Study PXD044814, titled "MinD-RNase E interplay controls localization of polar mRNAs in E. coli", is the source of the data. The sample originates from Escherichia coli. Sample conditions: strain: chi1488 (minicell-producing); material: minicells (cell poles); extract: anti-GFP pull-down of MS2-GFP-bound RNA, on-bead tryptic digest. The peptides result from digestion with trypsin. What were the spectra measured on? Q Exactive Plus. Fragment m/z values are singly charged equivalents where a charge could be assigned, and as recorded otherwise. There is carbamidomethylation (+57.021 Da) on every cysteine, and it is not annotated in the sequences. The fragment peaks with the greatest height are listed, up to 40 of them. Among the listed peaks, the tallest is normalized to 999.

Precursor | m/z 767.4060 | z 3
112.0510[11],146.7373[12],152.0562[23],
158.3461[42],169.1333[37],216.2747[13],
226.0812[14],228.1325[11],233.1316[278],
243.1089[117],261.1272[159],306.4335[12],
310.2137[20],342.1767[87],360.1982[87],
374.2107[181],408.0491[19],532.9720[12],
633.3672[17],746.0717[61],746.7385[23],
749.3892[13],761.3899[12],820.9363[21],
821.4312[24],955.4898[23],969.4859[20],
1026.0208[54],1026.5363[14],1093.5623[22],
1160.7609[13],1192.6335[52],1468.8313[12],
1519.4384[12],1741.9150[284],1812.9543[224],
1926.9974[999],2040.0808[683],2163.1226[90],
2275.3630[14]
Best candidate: M[+15.9949]LINATQQEELRVALVDGQR (90%)
Formula: C96H166N30O33S
Calculated mass: 2299.1954 Da
Error: +0.3 ppm
Share of listed intensity explained: 80%
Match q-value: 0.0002
Protein match: Ribonuclease E (rne, P21513)
Neutral mass: 2299.196 Da
Matched peaks: 228.1325 (int. IN); 233.1316 (a2+); 261.1272 (b2+); 310.2137 (b3-CH4SO+); 360.1982 (y3+); 374.2107 (b3+); 746.0717 (precursor-CH4SO+++); 820.9363 (y14++); 821.4312 (y14++ 13C); 955.4898 (y17-NH3++); 1741.9150 (y15+); 1812.9543 (y16+); 1926.9974 (y17+); 2040.0808 (y18+)